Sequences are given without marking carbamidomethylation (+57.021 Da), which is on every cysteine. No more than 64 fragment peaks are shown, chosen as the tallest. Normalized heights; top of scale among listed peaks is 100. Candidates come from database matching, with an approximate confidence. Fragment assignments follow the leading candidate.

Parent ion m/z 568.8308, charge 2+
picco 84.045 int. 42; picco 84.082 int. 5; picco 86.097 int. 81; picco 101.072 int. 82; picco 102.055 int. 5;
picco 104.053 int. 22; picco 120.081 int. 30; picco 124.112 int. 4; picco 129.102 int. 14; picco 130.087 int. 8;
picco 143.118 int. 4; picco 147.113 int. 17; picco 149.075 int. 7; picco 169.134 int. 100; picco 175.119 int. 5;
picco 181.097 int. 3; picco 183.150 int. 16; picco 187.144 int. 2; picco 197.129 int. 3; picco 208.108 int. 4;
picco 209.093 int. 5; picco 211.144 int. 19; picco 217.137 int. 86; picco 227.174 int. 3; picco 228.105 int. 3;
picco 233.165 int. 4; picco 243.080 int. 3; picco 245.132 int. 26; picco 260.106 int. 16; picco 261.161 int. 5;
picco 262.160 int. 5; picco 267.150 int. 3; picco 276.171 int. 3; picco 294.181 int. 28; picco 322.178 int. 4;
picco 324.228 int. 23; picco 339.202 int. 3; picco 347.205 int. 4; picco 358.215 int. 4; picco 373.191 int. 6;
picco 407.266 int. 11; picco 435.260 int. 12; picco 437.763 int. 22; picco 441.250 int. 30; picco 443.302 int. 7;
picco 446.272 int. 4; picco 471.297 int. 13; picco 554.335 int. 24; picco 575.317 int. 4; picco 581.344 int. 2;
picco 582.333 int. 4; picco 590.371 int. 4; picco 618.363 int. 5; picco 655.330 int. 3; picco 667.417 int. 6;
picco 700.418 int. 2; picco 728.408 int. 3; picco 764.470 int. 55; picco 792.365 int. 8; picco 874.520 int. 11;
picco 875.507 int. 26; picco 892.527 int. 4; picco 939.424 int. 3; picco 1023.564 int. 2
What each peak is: 147.113 is y1, 294.181 is y2, 441.250 is y3, 554.335 is y4, 667.417 is y5, 764.470 is y6, 892.527 is y7, 1023.564 is y8, 245.132 is b2, 373.191 is b3, 129.102 is y1-H2O, 130.087 is y1-NH3, 276.171 is y2-H2O, 875.507 is y7-NH3, 217.137 is a2, 183.150 is PI-CO internal, 211.144 is PI internal, 227.174 is IL internal, 233.165 is LF-CO internal, 260.106 is MQ internal, 261.161 is LF internal, 324.228 is PIL internal, 339.202 is QPI internal, 471.297 is PILF internal, 618.363 is PILFF internal, 84.045 is imm Q-NH3, 84.082 is imm K-NH3, 86.097 is imm L/I, 101.072 is imm Q, 104.053 is imm M, 120.081 is imm F
Shortlist:
* LMQPILFFK, probability 99%
Molecular formula: C57H89N11O11S
Monoisotopic mass: 1135.6464 Da
Explained intensity: 73%
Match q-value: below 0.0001
From protein: Serine acetyltransferase (Pden_2885, A1B625)
Species: Paracoccus denitrificans
Precursor neutral mass: 1135.647 Da
Order not shown by the fragments: none
Probably mixed in: VTDPLELFGCEVTAR/3 at m/z 569.62, with 175.119 is y1, 347.205 is y3, 446.272 is y4, 575.317 is y5, 655.330 is b6, 792.365 is y7

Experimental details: Source organism: Paracoccus denitrificans PD1222. Sample details: strain: PD1222; material: cells; time: mid-exponential phase; extract: SDS lysate, tryptic peptides (SP3). Proteins were proteolysed with trypsin. Data acquired on Q Exactive.